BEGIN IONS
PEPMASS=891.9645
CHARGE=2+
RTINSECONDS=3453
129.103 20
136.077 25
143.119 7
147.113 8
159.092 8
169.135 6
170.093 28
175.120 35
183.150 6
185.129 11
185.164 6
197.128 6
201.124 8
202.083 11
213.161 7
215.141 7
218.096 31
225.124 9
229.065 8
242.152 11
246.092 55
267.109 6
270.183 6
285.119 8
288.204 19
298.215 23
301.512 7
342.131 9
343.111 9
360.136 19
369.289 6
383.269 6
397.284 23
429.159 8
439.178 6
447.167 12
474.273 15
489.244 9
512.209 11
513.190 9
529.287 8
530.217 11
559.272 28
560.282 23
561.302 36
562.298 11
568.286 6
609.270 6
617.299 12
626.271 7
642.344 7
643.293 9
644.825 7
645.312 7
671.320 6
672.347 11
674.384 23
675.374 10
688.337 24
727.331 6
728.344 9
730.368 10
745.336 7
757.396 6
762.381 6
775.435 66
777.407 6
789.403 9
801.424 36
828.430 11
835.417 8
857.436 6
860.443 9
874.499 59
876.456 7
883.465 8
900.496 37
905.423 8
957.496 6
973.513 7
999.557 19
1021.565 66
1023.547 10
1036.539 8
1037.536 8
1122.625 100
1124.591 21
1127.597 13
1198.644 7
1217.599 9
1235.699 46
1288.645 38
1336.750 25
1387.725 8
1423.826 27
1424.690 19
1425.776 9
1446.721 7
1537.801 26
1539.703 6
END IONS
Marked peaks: 175.120 = y1 +R, 288.204 = y2 +L, 474.273 = y4 +GE, 561.302 = y5 +S, 674.384 = y6 +L, 775.435 = y7 +T, 874.499 = y8 +V, 1021.565 = y9 +F, 1122.625 = y10 +T, 1235.699 = y11 +L, 1336.750 = y12 +T, 246.092 = b2 +NM, 360.136 = b3 +N, 447.167 = b4 +S, 229.065 = b2-NH3, 343.111 = b3-NH3, 429.159 = b4-H2O, 643.293 = b6-H2O, 218.096 = a2, 197.128 = int TL-H2O, 201.124 = int VT, 202.083 = int NS, 215.141 = int TL
Suggested sequence: NMNSTLTFVTLSGELR (99%)
PTMs: none; Elemental formula: C76H127N21O26S; Monoisotopic mass: 1781.8982 Da; Intensity explained: 43%; Backbone bonds with an ion: 13 of 15; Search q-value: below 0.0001; Source protein: Phenazine biosynthesis-like domain-containing protein (PBLD, P30039); Protein positions: 96-111; Organism: Homo sapiens; Precursor neutral mass: 1781.914 Da
Likely interfering peptide: ALIVVPYAEGVIPDEAK [z=2] - 147.113 = y1, 185.129 = b2, 298.215 = b3, 397.284 = b4, 559.272 = y5, 957.496 = y9, 1288.645 = y12

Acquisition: Species: Homo sapiens. Conditions of this sample: material: kidney biopsy, formalin-fixed paraffin-embedded; clinical group: focal segmental glomerulosclerosis (children). The peptides come from proteins digested with trypsin. Tandem mass spectra were obtained on Q Exactive HF by means of HCD fragmentation.